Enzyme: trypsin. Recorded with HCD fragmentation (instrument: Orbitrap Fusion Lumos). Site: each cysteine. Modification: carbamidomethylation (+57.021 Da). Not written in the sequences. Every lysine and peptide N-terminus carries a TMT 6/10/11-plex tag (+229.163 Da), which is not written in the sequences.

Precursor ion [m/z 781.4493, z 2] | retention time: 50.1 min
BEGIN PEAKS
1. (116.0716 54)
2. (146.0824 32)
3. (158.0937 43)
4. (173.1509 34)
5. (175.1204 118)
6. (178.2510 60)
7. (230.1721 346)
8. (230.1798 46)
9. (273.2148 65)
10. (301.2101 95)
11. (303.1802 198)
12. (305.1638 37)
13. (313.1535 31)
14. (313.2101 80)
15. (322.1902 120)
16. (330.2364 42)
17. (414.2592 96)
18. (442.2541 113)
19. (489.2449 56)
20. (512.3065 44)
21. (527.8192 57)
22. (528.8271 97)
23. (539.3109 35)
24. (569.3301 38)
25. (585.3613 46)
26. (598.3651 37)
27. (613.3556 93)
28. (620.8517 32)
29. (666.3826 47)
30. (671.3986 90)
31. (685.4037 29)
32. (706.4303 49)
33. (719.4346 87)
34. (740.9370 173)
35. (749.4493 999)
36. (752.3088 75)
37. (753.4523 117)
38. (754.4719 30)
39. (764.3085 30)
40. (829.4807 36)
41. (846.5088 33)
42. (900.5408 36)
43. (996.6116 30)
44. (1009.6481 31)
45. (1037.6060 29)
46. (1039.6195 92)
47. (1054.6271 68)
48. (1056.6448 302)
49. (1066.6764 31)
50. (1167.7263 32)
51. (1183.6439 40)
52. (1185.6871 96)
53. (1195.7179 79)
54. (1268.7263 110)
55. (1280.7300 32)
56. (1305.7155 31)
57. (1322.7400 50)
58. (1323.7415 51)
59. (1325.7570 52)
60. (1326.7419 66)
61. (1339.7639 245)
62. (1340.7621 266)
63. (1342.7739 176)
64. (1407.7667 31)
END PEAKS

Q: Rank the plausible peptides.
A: M[+15.9949]EPIKGEQR [confident, 99%]

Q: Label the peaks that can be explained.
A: 175.1204: y(1), 303.1802: y(2), 489.2449: y(4), 846.5088: y(5), 1056.6448: y(7), 528.8271: y(7)(2+), 1185.6871: y(8), 158.0937: y(1)-NH3, 829.4807: y(5)-NH3, 1039.6195: y(7)-NH3, 442.2541: b(2)-CH4SO, 539.3109: b(3)-CH4SO, 1009.6481: b(5)-CH4SO, 1066.6764: b(6)-CH4SO, 1195.7179: b(7)-CH4SO, 749.4493: prec-CH4SO(2+), 230.1721: tag ion

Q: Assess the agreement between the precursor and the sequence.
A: The calculated m/z is 781.4423, so the error is +9.0 ppm.

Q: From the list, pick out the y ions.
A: y1, y2, y4, y5, y7 and y8.

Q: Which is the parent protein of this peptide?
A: ATP-dependent 6-phosphofructokinase (pfkA, B8FUE2), residues 1 to 9.